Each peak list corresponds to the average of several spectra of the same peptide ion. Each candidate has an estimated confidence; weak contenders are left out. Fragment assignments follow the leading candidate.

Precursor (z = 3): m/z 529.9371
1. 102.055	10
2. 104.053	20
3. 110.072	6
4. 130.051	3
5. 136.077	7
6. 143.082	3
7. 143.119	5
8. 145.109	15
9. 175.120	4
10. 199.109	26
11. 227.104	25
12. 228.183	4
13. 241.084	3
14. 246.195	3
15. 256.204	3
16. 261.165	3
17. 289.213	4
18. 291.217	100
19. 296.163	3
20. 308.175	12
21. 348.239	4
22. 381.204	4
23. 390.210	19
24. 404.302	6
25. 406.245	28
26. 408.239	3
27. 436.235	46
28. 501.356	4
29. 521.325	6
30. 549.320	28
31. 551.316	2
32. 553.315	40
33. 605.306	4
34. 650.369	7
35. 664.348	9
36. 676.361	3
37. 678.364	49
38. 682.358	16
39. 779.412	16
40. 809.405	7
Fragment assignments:
* 291.217 = y1
* 678.364 = b4
* 436.235 = b2
* 553.315 = y3
* 406.245 = y2
* 549.320 = b3
* 199.109 = internal PE-CO
* 227.104 = internal PE
* 104.053 = immonium M
* 390.210 = y5++
* 779.412 = y5
* 682.358 = y4
* 145.109 = whole tag
* 308.175 = b1
* 102.055 = immonium E
* 664.348 = y4-H2O
* 136.077 = immonium Y
* 809.405 = b5
* 650.369 = a4
* 521.325 = a3
* 381.204 = y5-H2O++
* 408.239 = a2
Likeliest peptide: (+144.10)-YQIEMPEFDK(+144.10)
Assignment confidence: high
Could also be: -
Modified residues: an iTRAQ 4-plex tag on the N-terminus and an iTRAQ 4-plex tag on K10
Stretches of unproven order: none

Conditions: Taxonomy: Plasmodium falciparum. Precursor fragmentation: HCD.